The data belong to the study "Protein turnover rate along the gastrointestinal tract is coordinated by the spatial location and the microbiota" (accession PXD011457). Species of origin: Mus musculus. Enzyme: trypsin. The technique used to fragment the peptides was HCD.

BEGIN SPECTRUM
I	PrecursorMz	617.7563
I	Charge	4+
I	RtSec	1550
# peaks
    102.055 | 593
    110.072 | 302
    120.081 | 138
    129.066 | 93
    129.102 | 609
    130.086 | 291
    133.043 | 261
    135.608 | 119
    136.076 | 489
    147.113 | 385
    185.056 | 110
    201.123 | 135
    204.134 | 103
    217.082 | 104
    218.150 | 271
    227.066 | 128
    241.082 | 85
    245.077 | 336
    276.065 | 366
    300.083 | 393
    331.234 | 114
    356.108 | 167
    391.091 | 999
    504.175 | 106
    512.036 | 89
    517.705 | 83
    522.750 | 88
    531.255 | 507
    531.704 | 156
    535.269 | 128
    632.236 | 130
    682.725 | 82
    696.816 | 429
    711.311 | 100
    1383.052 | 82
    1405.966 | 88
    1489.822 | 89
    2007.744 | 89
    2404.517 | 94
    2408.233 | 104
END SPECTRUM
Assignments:
102.055	imm. E
110.072	imm. H
129.102	y1-H2O
130.086	y1-NH3
133.043	imm. C(cam)
136.076	imm. Y
147.113	y1
201.123	y2-NH3
217.082	int(ED-CO)
218.150	y2
227.066	int(ED-H2O)
245.077	int(ED)
276.065	b2
331.234	y3
391.091	b3
504.175	b4
535.269	y10++
632.236	b5
696.816	y12++
Likeliest peptide: DC[+57.0215]DLQEDEAC[+57.0215]YNC[+57.0215]GRGGHIAK
Assignment confidence: strong, 90%
PTMs: carbamidomethylation on C2, carbamidomethylation on C10 and carbamidomethylation on C13; Molecular formula: C97H150N32O38S3; Theoretical neutral mass: 2466.9951 Da; Explained intensity: 68%; Bond coverage: 9 of 20; From protein: CCHC-type zinc finger nucleic acid binding protein (Cnbp, P53996); Location: 66-86; Protein's organism: Mus musculus; Neutral mass: 2466.996 Da